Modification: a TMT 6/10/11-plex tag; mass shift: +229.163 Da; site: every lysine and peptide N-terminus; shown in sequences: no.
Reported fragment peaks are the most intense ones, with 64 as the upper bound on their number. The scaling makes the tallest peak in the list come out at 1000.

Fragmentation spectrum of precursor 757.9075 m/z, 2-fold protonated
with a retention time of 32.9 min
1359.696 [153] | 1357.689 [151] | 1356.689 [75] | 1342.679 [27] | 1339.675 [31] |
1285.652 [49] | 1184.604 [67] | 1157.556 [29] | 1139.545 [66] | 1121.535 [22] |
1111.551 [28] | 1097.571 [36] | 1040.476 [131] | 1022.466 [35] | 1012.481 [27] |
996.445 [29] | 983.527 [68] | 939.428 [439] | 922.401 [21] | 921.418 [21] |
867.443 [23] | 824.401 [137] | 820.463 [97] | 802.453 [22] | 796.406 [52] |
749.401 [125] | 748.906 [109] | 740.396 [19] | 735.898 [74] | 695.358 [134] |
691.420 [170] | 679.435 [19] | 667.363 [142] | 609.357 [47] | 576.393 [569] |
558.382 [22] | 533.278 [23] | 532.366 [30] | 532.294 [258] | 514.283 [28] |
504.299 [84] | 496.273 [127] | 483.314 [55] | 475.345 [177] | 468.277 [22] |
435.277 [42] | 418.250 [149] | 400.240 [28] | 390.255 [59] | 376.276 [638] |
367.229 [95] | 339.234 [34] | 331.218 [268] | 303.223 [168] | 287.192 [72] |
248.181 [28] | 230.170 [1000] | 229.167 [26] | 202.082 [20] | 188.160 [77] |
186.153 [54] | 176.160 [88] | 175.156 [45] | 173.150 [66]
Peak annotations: 202.082 [int SN], 230.170 [cleaved tag], 303.223 [a1+], 331.218 [b1+], 376.276 [y1+], 390.255 [a2+], 400.240 [b2-H2O+], 418.250 [b2+], 475.345 [y2+], 504.299 [a3+], 514.283 [b3-H2O+], 532.294 [b3+], 558.382 [y3-H2O+], 576.393 [y3+], 667.363 [a4+], 691.420 [y4+], 695.358 [b4+], 748.906 [precursor-H2O++], 749.401 [precursor-NH3++], 796.406 [a5+], 802.453 [y5-H2O+], 820.463 [y5+], 824.401 [b5+], 921.418 [b6-H2O+], 922.401 [b6-NH3+], 939.428 [b6+], 983.527 [y6+], 1012.481 [a7+], 1022.466 [b7-H2O+], 1040.476 [b7+], 1097.571 [y7+], 1111.551 [a8+], 1121.535 [b8-H2O+], 1139.545 [b8+], 1184.604 [y8+]
Proposed peptides:
- TSNYEDTVK	99%
Error: -1.7 ppm; Matched intensity: 77%; Backbone bonds with an ion: 8 of 8; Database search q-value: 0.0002; Residues the ladder does not order: none

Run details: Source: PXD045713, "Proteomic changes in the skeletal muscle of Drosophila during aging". Organism(s): Drosophila melanogaster. Recorded for this sample: run type: fraction series; strain: w1118; material: thorax (skeletal muscle), male; mixed conditions: age 1 week and 8 weeks; fraction: 5. The proteins had been digested by trypsin. The spectra come from Orbitrap Fusion, and fragmentation was by HCD.